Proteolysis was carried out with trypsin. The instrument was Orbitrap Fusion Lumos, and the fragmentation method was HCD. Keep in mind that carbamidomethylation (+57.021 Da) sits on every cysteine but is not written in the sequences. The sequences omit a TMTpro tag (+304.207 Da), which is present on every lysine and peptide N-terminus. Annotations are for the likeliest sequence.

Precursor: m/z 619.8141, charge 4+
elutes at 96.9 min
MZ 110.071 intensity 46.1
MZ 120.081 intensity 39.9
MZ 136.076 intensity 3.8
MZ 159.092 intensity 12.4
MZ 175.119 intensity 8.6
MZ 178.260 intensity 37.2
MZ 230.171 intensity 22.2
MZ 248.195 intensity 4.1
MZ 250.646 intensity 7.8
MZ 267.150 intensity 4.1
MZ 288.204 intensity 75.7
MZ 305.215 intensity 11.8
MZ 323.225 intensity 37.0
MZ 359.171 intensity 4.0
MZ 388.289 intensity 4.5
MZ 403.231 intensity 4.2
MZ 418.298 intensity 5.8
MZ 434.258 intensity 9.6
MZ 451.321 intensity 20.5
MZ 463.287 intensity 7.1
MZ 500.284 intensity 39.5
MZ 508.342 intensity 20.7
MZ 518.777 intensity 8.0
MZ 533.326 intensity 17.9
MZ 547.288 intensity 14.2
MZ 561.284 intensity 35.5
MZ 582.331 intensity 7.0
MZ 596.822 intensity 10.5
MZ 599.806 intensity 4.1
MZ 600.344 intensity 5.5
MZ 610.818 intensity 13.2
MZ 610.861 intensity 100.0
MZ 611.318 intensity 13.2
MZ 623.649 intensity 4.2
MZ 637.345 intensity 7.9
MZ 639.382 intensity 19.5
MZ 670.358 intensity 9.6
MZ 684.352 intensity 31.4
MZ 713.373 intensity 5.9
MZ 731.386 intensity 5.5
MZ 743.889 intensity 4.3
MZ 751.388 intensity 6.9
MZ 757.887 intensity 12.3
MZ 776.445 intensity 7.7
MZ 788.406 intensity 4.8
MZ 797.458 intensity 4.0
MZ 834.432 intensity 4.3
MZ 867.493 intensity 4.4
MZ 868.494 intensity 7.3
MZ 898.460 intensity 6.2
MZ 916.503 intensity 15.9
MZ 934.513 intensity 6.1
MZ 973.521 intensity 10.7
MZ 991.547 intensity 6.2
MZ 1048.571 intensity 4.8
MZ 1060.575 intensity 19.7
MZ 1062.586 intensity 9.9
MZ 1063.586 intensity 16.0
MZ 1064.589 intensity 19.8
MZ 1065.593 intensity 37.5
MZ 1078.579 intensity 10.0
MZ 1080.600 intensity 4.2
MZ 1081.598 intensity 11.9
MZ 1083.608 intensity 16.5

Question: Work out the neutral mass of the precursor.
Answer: Multiplying (m/z − 1.00728) by 4 gives a neutral mass of 2475.227 Da.

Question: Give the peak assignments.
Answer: y1 (175.119), y2 (288.204), y3 (403.231), y4 (500.284), y4++ (250.646), y5 (637.345), y6 (751.388), y7 (898.460), b1 (434.258), b2 (533.326), b4 (834.432), immonium H (110.071), immonium F (120.081), immonium W (159.092), cleaved tag (305.215)

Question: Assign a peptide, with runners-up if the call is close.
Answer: EVWDM(+15.99)FGVFFFNHPDLR (0.90)

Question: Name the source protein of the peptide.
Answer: NADH dehydrogenase [ubiquinone] iron-sulfur protein 3, mitochondrial (Ndufs3, Q9DCT2), residues 168 to 184.